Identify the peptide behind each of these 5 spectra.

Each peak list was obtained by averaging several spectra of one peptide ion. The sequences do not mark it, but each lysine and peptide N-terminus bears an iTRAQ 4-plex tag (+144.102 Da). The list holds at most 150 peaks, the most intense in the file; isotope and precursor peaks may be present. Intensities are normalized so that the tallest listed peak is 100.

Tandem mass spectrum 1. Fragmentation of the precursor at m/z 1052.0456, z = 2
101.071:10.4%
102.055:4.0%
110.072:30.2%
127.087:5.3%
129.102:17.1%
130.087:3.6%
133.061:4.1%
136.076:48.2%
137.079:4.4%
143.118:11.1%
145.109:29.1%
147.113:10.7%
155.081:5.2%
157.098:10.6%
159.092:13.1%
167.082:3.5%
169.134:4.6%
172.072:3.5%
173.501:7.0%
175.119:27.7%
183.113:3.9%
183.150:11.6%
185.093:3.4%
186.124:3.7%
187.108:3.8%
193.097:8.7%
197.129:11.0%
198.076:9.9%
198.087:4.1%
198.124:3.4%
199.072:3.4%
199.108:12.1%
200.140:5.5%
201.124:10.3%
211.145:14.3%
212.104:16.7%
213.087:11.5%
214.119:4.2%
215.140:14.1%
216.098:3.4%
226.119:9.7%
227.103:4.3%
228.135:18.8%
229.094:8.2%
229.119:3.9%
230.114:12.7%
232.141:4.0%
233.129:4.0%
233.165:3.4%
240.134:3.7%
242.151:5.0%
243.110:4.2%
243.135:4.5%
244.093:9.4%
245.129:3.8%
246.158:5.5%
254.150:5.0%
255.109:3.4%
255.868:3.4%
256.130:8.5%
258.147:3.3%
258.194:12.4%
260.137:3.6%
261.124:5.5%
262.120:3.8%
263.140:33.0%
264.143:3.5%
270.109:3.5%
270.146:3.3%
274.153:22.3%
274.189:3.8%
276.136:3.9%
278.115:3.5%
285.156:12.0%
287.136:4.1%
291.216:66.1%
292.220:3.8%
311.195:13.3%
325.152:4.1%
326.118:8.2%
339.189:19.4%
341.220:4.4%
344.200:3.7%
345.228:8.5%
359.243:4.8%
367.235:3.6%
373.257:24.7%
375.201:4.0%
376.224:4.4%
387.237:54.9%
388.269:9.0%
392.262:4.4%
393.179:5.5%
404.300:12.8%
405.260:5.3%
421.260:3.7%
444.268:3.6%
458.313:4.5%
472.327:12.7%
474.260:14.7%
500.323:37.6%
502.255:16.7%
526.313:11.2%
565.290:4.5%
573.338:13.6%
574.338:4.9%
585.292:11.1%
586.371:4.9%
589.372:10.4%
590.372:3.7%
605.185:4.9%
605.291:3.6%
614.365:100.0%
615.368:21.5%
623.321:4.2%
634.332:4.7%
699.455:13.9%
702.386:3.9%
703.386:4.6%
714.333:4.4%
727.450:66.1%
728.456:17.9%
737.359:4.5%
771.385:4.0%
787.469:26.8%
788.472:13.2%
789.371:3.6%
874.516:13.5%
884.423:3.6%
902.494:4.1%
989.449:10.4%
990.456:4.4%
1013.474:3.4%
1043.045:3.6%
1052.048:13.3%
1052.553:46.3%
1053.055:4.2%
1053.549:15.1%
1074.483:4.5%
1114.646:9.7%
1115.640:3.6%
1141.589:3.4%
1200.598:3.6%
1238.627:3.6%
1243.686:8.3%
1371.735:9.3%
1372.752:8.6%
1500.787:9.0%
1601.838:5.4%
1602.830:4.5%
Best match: GHYTEGAELVDSVLDVVR, 99%
What each peak is: 102.06 is imm(E), 110.07 is imm(H), 136.08 is imm(Y), 137.08 is imm(Y) 13C, 145.11 is cleaved tag, 175.12 is y1, 274.19 is y2, 311.20 is a2, 339.19 is b2, 373.26 is y3, 474.26 is a3, 502.26 is b3, 585.29 is b4-H2O, 714.33 is b5-H2O, 787.47 is y7, 788.47 is y7 13C, 789.37 is b6, 902.49 is y8, 989.45 is b8, 990.46 is b8 13C, 1043.05 is precursor-H2O++, 1052.05 is precursor++, 1114.65 is y10, 1115.64 is y10 13C, 1243.69 is y11, 1371.74 is y13, 1372.75 is y13 13C, 1500.79 is y14, 1601.84 is y15, 1602.83 is y15 13C

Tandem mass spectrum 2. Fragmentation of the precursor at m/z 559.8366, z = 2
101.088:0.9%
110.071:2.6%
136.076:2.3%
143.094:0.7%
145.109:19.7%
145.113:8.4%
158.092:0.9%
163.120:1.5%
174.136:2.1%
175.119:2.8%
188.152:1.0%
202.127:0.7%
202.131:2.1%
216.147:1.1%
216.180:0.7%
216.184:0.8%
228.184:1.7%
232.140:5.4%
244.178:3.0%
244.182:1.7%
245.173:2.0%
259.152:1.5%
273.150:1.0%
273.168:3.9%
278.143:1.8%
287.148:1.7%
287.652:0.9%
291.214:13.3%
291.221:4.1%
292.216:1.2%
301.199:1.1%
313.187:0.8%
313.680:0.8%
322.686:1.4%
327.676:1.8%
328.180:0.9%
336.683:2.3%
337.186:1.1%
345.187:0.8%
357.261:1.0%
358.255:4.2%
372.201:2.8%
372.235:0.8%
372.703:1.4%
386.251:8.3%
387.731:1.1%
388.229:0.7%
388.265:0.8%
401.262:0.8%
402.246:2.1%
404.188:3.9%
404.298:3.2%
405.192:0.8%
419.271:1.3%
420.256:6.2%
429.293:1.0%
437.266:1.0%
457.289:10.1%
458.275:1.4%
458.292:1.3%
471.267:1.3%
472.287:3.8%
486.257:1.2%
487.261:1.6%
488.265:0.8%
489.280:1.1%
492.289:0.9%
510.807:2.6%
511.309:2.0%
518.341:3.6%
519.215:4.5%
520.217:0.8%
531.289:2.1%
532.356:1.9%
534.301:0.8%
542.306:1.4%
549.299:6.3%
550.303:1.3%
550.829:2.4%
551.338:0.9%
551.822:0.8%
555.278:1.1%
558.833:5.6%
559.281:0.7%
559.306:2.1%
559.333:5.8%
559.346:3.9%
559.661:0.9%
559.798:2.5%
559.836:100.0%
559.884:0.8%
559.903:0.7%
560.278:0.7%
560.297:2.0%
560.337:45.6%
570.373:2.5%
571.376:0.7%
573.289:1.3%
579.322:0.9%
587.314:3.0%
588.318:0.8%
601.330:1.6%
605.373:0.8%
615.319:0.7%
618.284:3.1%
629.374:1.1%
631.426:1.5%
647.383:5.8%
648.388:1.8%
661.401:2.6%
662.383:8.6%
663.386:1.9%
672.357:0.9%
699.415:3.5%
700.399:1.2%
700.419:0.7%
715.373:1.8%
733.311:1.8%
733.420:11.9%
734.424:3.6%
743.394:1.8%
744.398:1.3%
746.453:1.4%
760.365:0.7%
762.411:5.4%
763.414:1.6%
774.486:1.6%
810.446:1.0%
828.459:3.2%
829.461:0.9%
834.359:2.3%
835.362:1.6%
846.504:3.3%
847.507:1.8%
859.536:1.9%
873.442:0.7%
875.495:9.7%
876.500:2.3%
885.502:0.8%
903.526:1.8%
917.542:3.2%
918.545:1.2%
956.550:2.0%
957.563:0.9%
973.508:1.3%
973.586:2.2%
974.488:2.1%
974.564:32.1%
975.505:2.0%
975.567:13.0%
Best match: GALALEEK, 99%
What each peak is: 145.11 is cleaved tag, 174.14 is a1, 202.13 is b1, 245.17 is a2, 273.17 is b2, 291.21 is y1, 292.22 is y1 13C, 358.26 is a3, 386.25 is b3, 402.25 is y2-H2O, 420.26 is y2, 429.29 is a4, 457.29 is b4, 458.29 is b4 13C, 531.29 is y3-H2O, 549.30 is y3, 550.30 is y3 13C, 550.83 is precursor-H2O++, 551.34 is precursor-H2O++ 13C, 559.84 is precursor++, 570.37 is b5, 571.38 is b5 13C, 662.38 is y4, 663.39 is y4 13C, 699.42 is b6, 700.42 is b6 13C, 733.42 is y5, 734.42 is y5 13C, 810.45 is b7-H2O, 828.46 is b7, 829.46 is b7 13C, 846.50 is y6, 847.51 is y6 13C, 917.54 is y7, 918.55 is y7 13C

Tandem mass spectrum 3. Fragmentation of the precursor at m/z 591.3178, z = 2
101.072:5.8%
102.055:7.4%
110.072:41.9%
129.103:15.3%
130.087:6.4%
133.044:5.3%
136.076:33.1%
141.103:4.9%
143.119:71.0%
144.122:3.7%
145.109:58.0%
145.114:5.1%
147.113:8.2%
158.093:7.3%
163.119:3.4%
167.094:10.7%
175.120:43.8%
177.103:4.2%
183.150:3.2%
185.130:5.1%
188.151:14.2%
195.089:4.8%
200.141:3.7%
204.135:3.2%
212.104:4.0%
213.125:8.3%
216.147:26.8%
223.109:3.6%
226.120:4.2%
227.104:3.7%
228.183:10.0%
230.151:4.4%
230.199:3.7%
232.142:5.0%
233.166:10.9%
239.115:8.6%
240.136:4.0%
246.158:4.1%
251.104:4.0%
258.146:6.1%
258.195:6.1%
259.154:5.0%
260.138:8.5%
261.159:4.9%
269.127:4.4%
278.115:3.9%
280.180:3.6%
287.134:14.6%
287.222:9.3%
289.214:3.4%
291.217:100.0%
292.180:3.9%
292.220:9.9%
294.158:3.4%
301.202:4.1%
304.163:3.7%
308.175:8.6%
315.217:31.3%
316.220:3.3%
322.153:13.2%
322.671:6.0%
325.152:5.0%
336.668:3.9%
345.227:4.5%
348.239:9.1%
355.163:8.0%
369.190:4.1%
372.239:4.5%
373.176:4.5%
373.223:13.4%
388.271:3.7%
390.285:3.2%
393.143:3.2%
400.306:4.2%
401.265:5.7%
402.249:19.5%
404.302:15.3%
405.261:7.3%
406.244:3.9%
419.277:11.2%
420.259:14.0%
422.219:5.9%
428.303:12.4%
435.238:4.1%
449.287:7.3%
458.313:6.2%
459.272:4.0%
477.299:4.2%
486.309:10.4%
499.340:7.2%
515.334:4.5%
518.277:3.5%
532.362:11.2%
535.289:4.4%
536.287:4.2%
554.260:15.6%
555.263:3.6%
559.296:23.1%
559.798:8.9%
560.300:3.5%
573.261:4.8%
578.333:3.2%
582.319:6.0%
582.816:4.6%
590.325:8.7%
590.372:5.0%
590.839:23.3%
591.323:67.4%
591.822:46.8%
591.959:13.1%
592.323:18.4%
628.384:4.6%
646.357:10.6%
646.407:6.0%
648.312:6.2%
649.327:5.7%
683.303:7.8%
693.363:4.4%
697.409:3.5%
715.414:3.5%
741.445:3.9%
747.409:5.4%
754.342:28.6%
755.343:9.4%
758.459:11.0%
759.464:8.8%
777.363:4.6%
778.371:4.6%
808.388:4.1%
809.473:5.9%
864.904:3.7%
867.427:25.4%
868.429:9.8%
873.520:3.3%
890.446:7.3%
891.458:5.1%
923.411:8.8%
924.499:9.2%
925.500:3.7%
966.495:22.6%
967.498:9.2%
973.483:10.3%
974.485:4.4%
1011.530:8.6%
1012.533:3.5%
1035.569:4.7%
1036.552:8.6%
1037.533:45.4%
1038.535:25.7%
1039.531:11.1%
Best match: AVLAESYER, 99%
What each peak is: 102.06 is imm(E), 136.08 is imm(Y), 145.11 is cleaved tag, 158.09 is y1-NH3, 175.12 is y1, 188.15 is a1, 216.15 is b1, 287.13 is y2-NH3, 287.22 is a2, 304.16 is y2, 315.22 is b2, 316.22 is b2 13C, 400.31 is a3, 428.30 is b3, 499.34 is b4, 554.26 is y4, 555.26 is y4 13C, 582.32 is precursor-H2O++, 582.82 is precursor-H2O++ 13C, 591.32 is precursor++, 591.82 is precursor++ 13C, 592.32 is precursor++ 13C2, 628.38 is b5, 683.30 is y5, 697.41 is b6-H2O, 715.41 is b6, 754.34 is y6, 755.34 is y6 13C, 867.43 is y7, 868.43 is y7 13C, 966.50 is y8, 967.50 is y8 13C

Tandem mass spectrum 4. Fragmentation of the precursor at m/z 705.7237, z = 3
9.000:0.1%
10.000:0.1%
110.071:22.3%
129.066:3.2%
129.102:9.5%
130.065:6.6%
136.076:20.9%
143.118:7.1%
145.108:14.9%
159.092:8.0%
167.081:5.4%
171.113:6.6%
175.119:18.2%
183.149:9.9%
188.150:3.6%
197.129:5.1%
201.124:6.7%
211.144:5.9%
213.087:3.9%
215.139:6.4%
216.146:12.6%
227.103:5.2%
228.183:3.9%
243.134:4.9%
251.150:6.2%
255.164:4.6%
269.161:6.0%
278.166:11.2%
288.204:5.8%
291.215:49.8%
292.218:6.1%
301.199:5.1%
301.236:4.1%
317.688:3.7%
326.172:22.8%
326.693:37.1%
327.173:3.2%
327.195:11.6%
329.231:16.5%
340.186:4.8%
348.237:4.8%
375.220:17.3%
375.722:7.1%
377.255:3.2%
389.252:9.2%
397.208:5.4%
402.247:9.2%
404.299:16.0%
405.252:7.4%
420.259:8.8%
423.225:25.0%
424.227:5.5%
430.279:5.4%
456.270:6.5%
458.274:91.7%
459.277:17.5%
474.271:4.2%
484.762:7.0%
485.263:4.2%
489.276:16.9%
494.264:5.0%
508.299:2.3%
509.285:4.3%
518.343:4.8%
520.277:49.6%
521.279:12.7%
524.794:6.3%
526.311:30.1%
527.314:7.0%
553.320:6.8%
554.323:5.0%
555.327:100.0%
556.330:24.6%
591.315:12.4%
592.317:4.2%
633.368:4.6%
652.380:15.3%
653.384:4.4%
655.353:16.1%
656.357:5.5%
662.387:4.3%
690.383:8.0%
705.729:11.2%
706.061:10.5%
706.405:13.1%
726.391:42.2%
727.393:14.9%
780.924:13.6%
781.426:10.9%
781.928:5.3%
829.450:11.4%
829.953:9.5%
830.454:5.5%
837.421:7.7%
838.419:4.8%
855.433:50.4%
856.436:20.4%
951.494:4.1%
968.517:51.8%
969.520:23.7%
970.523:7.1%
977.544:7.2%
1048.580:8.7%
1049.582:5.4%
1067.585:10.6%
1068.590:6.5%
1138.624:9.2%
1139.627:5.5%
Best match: AIEPPPLDAVIEAEHTLR, 99%
What each peak is: 110.07 is imm(H), 143.12 is int AV-CO, 145.11 is cleaved tag, 171.11 is int AV, 175.12 is y1, 183.15 is int PL-CO, 188.15 is a1, 197.13 is int TL-H2O, 211.14 is int PL, 215.14 is int TL, 216.15 is b1, 227.10 is int EP, 243.13 is int IE, 288.20 is y2, 301.24 is a2, 326.17 is int PLD, 327.17 is int PLD 13C, 329.23 is b2, 340.19 is int IEP, 389.25 is y3, 397.21 is int PLDA, 405.25 is int PPPL, 423.23 is int PPLD, 424.23 is int PPLD 13C, 430.28 is a3, 458.27 is b3, 459.28 is b3 13C, 484.76 is y8++, 485.26 is y8++ 13C, 494.26 is int PPLDA, 508.30 is y4-H2O, 509.29 is y4-NH3, 520.28 is int PPPLD, 521.28 is int PPPLD 13C, 526.31 is y4, 527.31 is y4 13C, 555.33 is b4, 556.33 is b4 13C, 591.32 is int PPPLDA, 592.32 is int PPPLDA 13C, 652.38 is b5, 653.38 is b5 13C, 655.35 is y5, 656.36 is y5 13C, 705.73 is precursor+++, 706.06 is precursor+++ 13C, 706.41 is precursor+++ 13C2, 726.39 is y6, 727.39 is y6 13C, 780.92 is y14++, 781.43 is y14++ 13C, 781.93 is y14++ 13C2, 829.45 is y15++, 829.95 is y15++ 13C, 830.45 is y15++ 13C2, 837.42 is y7-H2O, 838.42 is y7-H2O 13C, 855.43 is y7, 856.44 is y7 13C, 951.49 is y8-NH3, 968.52 is y8, 969.52 is y8 13C, 970.52 is y8 13C2, 977.54 is b8, 1048.58 is b9, 1049.58 is b9 13C, 1067.59 is y9, 1068.59 is y9 13C, 1138.62 is y10, 1139.63 is y10 13C

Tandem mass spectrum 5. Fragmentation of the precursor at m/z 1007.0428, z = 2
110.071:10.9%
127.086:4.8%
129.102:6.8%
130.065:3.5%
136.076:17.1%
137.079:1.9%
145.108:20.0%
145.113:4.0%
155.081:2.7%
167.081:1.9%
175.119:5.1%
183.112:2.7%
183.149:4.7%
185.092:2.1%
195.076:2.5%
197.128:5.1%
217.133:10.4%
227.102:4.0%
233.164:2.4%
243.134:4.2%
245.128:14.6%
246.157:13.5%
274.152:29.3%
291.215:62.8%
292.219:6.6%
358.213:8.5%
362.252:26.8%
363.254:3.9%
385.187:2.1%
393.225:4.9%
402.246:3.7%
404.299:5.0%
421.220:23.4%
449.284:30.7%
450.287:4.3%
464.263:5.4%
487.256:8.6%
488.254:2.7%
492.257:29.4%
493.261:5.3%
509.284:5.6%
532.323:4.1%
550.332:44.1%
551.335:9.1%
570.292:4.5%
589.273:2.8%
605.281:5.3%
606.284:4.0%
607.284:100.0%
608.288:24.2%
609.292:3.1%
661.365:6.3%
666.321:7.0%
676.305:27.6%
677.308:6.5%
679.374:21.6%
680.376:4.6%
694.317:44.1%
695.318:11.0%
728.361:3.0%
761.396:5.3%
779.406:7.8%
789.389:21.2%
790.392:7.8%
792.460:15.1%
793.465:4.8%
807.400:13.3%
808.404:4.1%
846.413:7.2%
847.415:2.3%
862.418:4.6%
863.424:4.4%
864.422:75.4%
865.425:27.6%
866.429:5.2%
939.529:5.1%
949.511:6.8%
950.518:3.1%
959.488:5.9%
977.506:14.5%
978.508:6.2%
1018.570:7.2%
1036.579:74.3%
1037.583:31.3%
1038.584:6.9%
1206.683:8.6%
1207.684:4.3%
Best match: EFADSLGIPFLETSAK, 99%
What each peak is: 145.11 is cleaved tag, 217.13 is int PF-CO, 243.13 is int LE, 245.13 is int PF, 246.16 is a1, 274.15 is b1, 291.22 is y1, 292.22 is y1 13C, 358.21 is int IPF, 362.25 is y2, 363.25 is y2 13C, 393.23 is a2, 421.22 is b2, 449.28 is y3, 450.29 is y3 13C, 464.26 is a3, 487.26 is int PFLE, 488.25 is int PFLE 13C, 492.26 is b3, 493.26 is b3 13C, 532.32 is y4-H2O, 550.33 is y4, 551.34 is y4 13C, 589.27 is b4-H2O, 607.28 is b4, 608.29 is b4 13C, 609.29 is b4 13C2, 661.37 is y5-H2O, 666.32 is a5, 676.31 is b5-H2O, 677.31 is b5-H2O 13C, 679.37 is y5, 680.38 is y5 13C, 694.32 is b5, 695.32 is b5 13C, 779.41 is a6, 789.39 is b6-H2O, 790.39 is b6-H2O 13C, 792.46 is y6, 793.47 is y6 13C, 807.40 is b6, 808.40 is b6 13C, 846.41 is b7-H2O, 847.42 is b7-H2O 13C, 864.42 is b7, 865.43 is b7 13C, 866.43 is b7 13C2, 939.53 is y7, 949.51 is a8, 950.52 is a8 13C, 959.49 is b8-H2O, 977.51 is b8, 978.51 is b8 13C, 1018.57 is y8-H2O, 1036.58 is y8, 1037.58 is y8 13C, 1038.58 is y8 13C2, 1206.68 is y10, 1207.68 is y10 13C

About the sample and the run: The origin of the sample is Plasmodium falciparum. Fragmentation technique: HCD.